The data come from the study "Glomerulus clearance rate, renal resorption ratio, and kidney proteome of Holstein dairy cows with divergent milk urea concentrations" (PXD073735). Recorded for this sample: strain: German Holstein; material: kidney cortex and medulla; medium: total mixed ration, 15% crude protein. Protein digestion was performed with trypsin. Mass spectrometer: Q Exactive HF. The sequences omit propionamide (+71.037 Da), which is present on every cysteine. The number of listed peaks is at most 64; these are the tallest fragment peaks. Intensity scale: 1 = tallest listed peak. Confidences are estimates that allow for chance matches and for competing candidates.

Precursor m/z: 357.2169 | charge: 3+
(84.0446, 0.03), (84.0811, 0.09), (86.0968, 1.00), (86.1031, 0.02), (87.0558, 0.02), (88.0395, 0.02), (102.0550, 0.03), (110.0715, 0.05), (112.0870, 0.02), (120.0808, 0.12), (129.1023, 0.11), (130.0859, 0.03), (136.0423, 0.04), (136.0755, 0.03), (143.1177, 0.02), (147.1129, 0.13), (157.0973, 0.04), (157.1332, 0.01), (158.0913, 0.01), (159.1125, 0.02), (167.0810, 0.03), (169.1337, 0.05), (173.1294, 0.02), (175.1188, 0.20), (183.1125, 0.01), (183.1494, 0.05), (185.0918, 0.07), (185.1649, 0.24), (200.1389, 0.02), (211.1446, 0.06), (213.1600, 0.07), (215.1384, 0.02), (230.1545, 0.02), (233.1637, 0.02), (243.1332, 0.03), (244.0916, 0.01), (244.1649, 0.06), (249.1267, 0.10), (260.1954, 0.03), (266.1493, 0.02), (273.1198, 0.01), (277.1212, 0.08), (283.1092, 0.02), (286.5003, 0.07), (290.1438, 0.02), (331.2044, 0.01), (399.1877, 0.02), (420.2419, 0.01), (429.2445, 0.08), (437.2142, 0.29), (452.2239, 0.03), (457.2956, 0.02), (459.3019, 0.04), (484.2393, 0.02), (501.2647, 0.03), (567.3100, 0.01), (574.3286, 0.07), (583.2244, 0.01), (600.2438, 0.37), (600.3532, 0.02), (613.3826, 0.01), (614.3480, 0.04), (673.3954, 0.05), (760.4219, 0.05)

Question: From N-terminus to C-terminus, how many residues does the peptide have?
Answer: A total of 10 residues.

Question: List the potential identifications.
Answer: LVPSVN[Deamidated]GVRK, almost certain

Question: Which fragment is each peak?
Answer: immonium K-NH3 at 84.08, immonium L/I at 86.10, immonium R-NH3 at 112.09, y1-H2O at 129.10, y1-NH3 at 130.09, y1 at 147.11, internal-GV at 157.10, internal-PS-H2O at 167.08, internal-PS at 185.09, a2 at 185.16, b2 at 213.16, y4++ at 230.15, y8+++ at 286.50, internal-PSVN[Deamidated] at 399.19, y8-H2O++ at 420.24, y8++ at 429.24, y4 at 459.30, y5 at 574.33, y6 at 673.40, y7 at 760.42